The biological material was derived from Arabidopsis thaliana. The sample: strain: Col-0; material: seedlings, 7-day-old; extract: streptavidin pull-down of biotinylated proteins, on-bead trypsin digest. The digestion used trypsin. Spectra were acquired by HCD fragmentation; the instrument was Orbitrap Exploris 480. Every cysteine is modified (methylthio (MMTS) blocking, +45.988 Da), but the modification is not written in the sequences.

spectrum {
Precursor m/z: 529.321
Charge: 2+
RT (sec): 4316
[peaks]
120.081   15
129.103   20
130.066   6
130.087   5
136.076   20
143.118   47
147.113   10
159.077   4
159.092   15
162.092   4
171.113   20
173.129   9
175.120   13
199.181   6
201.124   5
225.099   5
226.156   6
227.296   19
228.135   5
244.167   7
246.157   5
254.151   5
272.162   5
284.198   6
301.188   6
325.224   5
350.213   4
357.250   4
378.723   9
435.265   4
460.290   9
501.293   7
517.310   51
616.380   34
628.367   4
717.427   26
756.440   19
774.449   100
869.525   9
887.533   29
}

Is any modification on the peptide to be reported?
No reportable modification.

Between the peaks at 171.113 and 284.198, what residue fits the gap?
The separation is 113.085, consistent with leucine or isoleucine (L/I) at residue mass 113.084.

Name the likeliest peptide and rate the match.
GLLGTVGTIAR
Match probability: 0.99

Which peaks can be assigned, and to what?
mz,ion
175.120,y1+
246.157,y2+
460.290,y4+
517.310,y5+
616.380,y6+
717.427,y7+
774.449,y8+
887.533,y9+
171.113,b2+
284.198,b3+
350.213,y7-H2O++
756.440,y8-H2O+
378.723,y8-H2O++
869.525,y9-H2O+
435.265,y9-H2O++
143.118,a2+
159.077,internal-GT
173.129,internal-TV-CO
201.124,internal-TV
254.151,internal-LGT-H2O
272.162,internal-LGT

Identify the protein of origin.
Mitochondrial uncoupling protein 1 (PUMP1, O81845), residues 57 to 67.